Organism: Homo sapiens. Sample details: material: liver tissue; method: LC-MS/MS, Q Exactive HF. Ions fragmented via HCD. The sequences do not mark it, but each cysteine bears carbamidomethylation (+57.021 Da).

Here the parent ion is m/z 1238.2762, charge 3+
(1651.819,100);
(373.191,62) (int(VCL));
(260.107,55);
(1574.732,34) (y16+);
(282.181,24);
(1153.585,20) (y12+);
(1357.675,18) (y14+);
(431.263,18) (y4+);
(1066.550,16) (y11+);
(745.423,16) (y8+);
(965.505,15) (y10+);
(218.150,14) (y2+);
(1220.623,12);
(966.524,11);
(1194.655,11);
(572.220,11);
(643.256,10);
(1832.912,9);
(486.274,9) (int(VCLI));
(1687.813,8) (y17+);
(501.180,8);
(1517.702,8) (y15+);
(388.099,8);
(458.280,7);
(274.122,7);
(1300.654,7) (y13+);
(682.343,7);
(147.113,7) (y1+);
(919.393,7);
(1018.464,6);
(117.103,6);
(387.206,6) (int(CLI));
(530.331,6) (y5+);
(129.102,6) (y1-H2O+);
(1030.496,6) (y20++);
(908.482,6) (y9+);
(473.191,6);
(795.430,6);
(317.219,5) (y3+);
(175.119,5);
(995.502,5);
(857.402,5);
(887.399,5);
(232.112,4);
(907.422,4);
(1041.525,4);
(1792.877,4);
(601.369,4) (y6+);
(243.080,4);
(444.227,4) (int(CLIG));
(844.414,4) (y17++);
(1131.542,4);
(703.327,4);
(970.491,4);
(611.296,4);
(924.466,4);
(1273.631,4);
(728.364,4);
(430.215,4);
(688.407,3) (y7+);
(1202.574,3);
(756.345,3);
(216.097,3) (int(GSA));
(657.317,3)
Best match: DEN[Deamidated]AVAKIDAASPLEKVCLIGCGFSTGYGSAVNVAK
Certainty: 0.65
Other contenders: DENAVAKIDAASPLEKVCLIGCGFSTGYGSAVNVAK isolated at M+1 - 0.30